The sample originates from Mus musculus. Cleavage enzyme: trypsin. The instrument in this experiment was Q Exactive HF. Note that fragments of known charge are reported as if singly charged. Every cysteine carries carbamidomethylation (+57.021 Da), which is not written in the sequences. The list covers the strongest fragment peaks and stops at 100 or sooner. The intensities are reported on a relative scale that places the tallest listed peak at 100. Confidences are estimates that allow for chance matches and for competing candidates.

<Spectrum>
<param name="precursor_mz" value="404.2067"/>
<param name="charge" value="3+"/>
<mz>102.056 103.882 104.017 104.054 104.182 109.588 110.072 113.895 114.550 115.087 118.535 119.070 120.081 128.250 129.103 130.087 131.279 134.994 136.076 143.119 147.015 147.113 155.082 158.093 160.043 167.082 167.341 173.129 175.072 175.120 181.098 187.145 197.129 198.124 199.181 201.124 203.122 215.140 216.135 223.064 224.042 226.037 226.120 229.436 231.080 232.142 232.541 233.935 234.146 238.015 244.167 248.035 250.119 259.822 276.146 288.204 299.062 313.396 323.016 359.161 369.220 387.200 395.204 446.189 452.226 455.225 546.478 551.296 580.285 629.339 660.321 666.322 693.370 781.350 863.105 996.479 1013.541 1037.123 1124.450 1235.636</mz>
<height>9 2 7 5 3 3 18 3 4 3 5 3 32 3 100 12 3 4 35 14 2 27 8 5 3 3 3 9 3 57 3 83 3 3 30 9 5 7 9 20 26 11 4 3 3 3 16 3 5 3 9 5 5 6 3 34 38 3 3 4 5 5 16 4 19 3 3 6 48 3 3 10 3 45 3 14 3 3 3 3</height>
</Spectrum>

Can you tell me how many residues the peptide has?
Residues: 10.

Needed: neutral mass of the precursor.
The m/z less the proton mass (1.00728), all multiplied by 3, is 1209.598 Da.

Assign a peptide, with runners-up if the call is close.
TLSKDDVNYR (secure, 99%)

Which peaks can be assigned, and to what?
Y immonium 136.076 | y(1)-NH3 158.093 | y(1) 175.120 | a(2) 187.145 | b(2)-H2O 197.129 | b(2) 215.140 | internal-SKDD 446.189 | y(3) 452.226 | y(7)++ 455.225 | y(4) 551.296 | b(6) 660.321 | y(5) 666.322 | y(6) 781.350 | y(8) 996.479